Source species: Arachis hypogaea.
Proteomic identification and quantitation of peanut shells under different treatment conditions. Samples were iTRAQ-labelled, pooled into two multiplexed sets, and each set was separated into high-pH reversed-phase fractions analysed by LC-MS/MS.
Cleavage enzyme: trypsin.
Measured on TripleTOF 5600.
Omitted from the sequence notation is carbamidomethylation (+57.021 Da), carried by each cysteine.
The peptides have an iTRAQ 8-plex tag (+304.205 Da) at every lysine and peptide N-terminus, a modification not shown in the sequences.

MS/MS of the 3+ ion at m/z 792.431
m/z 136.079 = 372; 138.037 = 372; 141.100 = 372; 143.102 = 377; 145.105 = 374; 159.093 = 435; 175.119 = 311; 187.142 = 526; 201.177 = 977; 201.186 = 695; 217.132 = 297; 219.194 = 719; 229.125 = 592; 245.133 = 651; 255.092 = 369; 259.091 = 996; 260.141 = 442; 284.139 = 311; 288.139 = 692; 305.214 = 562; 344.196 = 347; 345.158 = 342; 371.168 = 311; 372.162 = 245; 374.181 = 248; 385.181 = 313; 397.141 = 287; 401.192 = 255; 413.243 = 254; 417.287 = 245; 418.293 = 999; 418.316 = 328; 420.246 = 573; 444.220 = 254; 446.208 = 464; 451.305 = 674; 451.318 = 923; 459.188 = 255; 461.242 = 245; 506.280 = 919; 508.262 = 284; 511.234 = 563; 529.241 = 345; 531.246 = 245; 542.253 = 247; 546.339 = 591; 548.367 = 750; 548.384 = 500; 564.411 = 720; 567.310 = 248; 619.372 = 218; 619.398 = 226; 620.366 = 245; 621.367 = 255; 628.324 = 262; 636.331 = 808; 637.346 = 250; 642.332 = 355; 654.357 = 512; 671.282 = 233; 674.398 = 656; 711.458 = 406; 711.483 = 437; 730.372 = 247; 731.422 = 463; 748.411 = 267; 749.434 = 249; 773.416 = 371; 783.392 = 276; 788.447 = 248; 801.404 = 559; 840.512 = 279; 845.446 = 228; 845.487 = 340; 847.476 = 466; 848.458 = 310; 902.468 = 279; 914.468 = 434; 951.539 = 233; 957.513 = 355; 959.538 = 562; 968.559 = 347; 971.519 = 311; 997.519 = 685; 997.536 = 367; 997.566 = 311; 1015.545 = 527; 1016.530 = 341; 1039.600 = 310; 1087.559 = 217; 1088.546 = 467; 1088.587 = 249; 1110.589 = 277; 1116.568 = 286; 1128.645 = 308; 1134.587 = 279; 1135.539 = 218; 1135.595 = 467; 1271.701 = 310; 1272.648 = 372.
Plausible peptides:
- DFSFLTILGTEVELPFSR [very strong]
Elemental formula: C104[13C]7H171N24[15N]O32; Monoisotopic mass: 2374.2727 Da; Explained intensity: 21%; Backbone bonds with an ion: 12 of 17; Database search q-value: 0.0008; Protein match: Protein TIC 214 (ycf1, A0A1C7D2B7); Organism: Arachis hypogaea; Stretches of unproven order: L5-T6, G9-E11, P15-S17
Ions assigned: {"y1": 175.119, "y4": 506.280, "y5": 619.372, "y6": 748.411, "y7": 847.476, "y10": 1134.587, "b1": 420.246, "b2": 567.310, "b3": 654.357, "b4": 801.404, "b6": 1015.545, "b7": 1128.645, "y4-NH3++": 245.133, "y10-H2O": 1116.568, "b3-H2O": 636.331, "b4-H2O": 783.392, "b6-H2O": 997.536, "a4": 773.416, "intact tag": 305.214}